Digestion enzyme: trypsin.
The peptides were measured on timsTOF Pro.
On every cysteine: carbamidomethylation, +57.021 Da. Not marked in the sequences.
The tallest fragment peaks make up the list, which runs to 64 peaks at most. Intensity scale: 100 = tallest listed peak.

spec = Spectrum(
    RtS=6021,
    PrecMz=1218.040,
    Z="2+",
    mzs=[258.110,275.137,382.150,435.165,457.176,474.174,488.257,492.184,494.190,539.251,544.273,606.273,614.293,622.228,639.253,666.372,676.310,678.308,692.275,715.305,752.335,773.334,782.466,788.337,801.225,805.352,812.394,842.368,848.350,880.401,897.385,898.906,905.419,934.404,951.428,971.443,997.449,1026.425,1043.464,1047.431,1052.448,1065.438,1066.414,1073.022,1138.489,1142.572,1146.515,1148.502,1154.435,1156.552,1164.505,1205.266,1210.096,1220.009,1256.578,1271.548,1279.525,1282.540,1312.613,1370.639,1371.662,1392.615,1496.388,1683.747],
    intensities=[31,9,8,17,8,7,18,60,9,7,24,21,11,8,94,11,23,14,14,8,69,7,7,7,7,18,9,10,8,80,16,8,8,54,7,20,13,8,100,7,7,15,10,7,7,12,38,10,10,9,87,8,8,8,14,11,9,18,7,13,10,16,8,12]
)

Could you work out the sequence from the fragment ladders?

The neutral mass of the precursor (m/z 1218.040, 2+) is 2434.065 Da.

Reading the y ions from the C-terminus, with water plus a proton (19.018) as the start:
y2 275.137: +256.119 = a mass that would fit Q + Q
y3 435.165: +160.028 = C(+57.02)
y4 492.184: +57.019 = G
y5 639.253: +147.069 = F
y6 752.335: +113.082 = L/I
y7 880.401: +128.066 = Q
y8 1043.464: +163.063 = Y
y9 1156.552: +113.088 = L/I
y11 1370.639: +214.087 = a gap, perhaps D + V
From the end of the y ladder to the whole peptide (MH+): 1064.43 = a gap of unknown composition

b series | from N-terminus | start H+ (1.007):
b(n) 488.257: +487.250 = a gap of unknown composition
b(n) 676.310: +188.053 = a gap, perhaps G + M
b(n) 805.352: +129.042 = E
b(n) 934.404: +129.052 = E
b(n) 1065.438: +131.034 = M
b(n) 1164.505: +99.067 = V
b(n) 1279.525: +115.020 = D
b(n) 1392.615: +113.090 = L/I
b(n) 1683.747: +291.132 = a gap, perhaps Q + Y

Together the steps give {487.250}{188.053}EEMVDLYQLFGC{256.119}, with each open stretch written as its mass. L = Leu or Ile.

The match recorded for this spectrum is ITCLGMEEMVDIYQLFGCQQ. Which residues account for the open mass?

487.250: ITC[Carbamidomethyl]L, 487.246 by calculation
188.053: GM, 188.062 by calculation
256.119: QQ, 256.117 by calculation
Total: 2434.068 Da calculated, 2434.065 Da from the precursor.

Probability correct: 0.99
Interpreted peaks:
- y(2)+, 275.14
- y(3)+, 435.17
- y(4)+, 492.18
- y(5)+, 639.25
- y(6)+, 752.34
- y(7)+, 880.40
- y(8)+, 1043.46
- y(9)+, 1156.55
- y(10)+, 1271.55
- y(11)+, 1370.64
- b(4)+, 488.26
- b(6)+, 676.31
- b(7)+, 805.35
- b(8)+, 934.40
- b(9)+, 1065.44
- b(10)+, 1164.51
- b(11)+, 1279.53
- b(12)+, 1392.62
- b(14)+, 1683.75
- y(2)-NH3+, 258.11
- y(4)-H2O+, 474.17
- y(5)-NH3+, 622.23
- y(8)-NH3+, 1026.43
- b(9)-H2O+, 1047.43
- b(10)-H2O+, 1146.52